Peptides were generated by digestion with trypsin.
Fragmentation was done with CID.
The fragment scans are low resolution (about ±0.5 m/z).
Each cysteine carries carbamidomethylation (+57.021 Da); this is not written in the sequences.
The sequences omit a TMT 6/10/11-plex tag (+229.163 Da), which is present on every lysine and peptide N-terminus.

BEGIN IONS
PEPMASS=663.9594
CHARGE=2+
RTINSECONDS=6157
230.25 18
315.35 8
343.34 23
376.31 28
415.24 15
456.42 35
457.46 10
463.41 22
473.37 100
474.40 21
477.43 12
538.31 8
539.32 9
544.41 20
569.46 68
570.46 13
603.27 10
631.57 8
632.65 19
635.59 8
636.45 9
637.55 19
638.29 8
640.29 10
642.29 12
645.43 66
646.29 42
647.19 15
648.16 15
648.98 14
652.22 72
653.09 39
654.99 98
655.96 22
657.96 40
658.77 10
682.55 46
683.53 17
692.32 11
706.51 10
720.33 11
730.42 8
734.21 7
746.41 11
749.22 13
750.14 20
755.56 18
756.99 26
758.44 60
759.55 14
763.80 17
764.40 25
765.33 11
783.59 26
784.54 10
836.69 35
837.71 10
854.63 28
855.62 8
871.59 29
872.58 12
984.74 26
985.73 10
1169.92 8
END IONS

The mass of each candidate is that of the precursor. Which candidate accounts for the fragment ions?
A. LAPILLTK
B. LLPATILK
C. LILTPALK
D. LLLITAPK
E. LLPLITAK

The peptide is LLLITAPK (D). A count of matched b and y ions gives 5 for A, 5 for B, 7 for C, 13 for D and 5 for E.

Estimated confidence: very strong, 99%
Peak assignments: 315.35: a1 | 343.34: b1 | 376.31: y1 | 456.42: b2 | 457.46: b2 iso1 | 473.37: y2 | 474.40: y2 iso1 | 544.41: y3 | 569.46: b3 | 570.46: b3 iso1 | 645.43: y4 | 654.99: precursor-H2O++ | 682.55: b4 | 683.53: b4 iso1 | 755.56: a5 | 758.44: y5 | 759.55: y5 iso1 | 783.59: b5 | 784.54: b5 iso1 | 836.69: b6-H2O | 837.71: b6-H2O iso1 | 854.63: b6 | 855.62: b6 iso1 | 871.59: y6 | 872.58: y6 iso1 | 984.74: y7 | 985.73: y7 iso1